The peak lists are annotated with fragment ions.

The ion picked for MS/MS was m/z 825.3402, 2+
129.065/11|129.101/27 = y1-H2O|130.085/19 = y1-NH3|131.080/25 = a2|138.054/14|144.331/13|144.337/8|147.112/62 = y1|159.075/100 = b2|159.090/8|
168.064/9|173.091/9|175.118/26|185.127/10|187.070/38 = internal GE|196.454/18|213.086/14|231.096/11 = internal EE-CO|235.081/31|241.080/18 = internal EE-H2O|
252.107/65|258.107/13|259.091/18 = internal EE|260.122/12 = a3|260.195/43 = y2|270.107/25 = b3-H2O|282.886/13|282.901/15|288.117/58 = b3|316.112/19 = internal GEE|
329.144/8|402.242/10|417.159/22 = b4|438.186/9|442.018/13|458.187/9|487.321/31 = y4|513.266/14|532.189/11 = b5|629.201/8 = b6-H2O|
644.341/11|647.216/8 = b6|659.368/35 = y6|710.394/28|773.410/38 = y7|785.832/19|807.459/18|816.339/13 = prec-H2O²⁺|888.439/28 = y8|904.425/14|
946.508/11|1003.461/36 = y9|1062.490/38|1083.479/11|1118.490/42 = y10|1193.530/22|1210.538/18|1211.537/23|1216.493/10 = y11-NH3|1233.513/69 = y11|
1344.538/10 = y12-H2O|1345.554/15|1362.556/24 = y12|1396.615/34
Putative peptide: TGEEDDDDNGDNLLK
Confidence in the match: 99%
Precursor error: -2.5 ppm; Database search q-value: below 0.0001; Species: Sparus aurata; Order not fixed by the main ion series: T1-G2, G10-D11, N12-L13

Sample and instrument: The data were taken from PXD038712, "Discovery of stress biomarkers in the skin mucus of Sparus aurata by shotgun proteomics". Source organism: Sparus aurata. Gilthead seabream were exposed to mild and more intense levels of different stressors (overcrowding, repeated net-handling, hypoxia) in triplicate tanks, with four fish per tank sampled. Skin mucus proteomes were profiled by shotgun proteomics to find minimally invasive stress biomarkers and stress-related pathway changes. Experimental condition: material: skin mucus; treatment: hypoxia. Enzyme: trypsin. The instrument used was Q Exactive.